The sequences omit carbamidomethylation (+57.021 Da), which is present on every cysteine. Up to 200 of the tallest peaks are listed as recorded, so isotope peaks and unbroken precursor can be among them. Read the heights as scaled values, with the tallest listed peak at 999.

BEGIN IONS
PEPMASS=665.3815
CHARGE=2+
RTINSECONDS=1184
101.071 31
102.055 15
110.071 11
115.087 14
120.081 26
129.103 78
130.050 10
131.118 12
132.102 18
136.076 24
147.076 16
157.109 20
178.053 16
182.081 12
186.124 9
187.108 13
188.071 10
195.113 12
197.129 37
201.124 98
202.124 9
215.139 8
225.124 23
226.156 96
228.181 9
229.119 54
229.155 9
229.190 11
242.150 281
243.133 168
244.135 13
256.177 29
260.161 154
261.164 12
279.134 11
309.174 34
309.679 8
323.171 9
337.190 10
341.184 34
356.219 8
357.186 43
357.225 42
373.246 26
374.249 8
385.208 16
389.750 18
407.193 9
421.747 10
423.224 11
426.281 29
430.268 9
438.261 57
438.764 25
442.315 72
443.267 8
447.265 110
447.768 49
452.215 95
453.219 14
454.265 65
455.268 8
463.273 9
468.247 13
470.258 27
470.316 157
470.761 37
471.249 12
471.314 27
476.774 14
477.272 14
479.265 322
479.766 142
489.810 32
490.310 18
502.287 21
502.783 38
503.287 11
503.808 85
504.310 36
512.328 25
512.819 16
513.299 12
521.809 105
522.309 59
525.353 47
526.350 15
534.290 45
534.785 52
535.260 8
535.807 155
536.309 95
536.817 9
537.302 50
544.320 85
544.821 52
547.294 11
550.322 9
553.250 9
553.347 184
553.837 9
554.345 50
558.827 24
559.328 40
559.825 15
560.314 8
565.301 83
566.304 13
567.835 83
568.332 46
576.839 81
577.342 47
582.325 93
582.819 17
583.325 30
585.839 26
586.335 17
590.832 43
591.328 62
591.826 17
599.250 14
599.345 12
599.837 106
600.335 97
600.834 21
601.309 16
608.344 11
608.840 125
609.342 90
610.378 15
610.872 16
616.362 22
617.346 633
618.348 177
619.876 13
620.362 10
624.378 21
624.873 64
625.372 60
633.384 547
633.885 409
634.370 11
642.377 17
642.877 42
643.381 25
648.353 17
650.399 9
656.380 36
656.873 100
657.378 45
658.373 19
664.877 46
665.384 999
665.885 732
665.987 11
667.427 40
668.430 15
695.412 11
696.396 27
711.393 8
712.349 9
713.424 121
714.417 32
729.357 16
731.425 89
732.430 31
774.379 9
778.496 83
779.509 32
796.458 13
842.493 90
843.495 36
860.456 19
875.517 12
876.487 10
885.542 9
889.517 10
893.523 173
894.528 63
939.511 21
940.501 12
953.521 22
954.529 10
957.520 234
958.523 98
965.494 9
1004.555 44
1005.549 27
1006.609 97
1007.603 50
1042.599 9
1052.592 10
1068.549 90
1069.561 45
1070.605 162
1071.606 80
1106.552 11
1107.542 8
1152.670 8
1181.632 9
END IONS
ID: RVTIM(+15.99)PKDIQL - very high, 99%
Mods: oxidation on M5; Share of listed intensity explained: 63%; Backbone bonds with an ion: 9 of 10; Precursor neutral mass: 1328.748 Da
Ions assigned:
- imm. Q, 101.071
- y1+, 132.102
- a2+, 228.181
- y2-H2O+, 242.150
- y2-NH3+, 243.133
- y2-NH3+ iso1, 244.135
- b2+, 256.177
- y2+, 260.161
- y2+ iso1, 261.164
- b5++, 309.174
- internal-PKD, 341.184
- y3-NH3+, 356.219
- b3+, 357.225
- y3+, 373.246
- y3+ iso1, 374.249
- b7++, 421.747
- internal-PKDI, 454.265
- internal-PKDI iso1, 455.268
- y4-H2O+, 470.258
- y4-NH3+, 471.249
- b8++, 479.265
- b8++ iso1, 479.766
- b9++, 535.807
- b9++ iso1, 536.309
- b5-CH4SO+, 553.347
- internal-PKDIQ, 582.325
- internal-PKDIQ iso1, 583.325
- b10-H2O++, 590.832
- b10-NH3++, 591.328
- b10-NH3++ iso1, 591.826
- b10++, 599.837
- b10++ iso1, 600.335
- b10++ iso2, 600.834
- y5+, 616.362
- b5+, 617.346
- b5+ iso1, 618.348
- parent-CH4SO++, 633.384
- parent-CH4SO++ iso1, 633.885
- b6-CH4SO+, 650.399
- parent-H2O++, 656.380
- parent-NH3++, 656.873
- parent-NH3++ iso1, 657.378
- parent++, 665.384
- parent++ iso1, 665.885
- y6-H2O+, 695.412
- y6+, 713.424
- b7-CH4SO+, 778.496
- y7-CH4SO+, 796.458
- b7+, 842.493
- b7+ iso1, 843.495
- y7+, 860.456
- b8-CH4SO+, 893.523
- b8-CH4SO+ iso1, 894.528
- b8-H2O+, 939.511
- b8-NH3+, 940.501
- b8+, 957.520
- b8+ iso1, 958.523
- b9-CH4SO+, 1006.609
- b9-H2O+, 1052.592
- b9+, 1070.605
- b9+ iso1, 1071.606
- b10-NH3+, 1181.632

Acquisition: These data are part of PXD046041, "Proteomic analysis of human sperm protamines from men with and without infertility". Organism(s): Homo sapiens. Sample details: material: sperm; extract: acid-extracted protamines, gel bands of protamine 1 and 2. The proteins had been digested by chymotrypsin. Recorded on Orbitrap Fusion Lumos.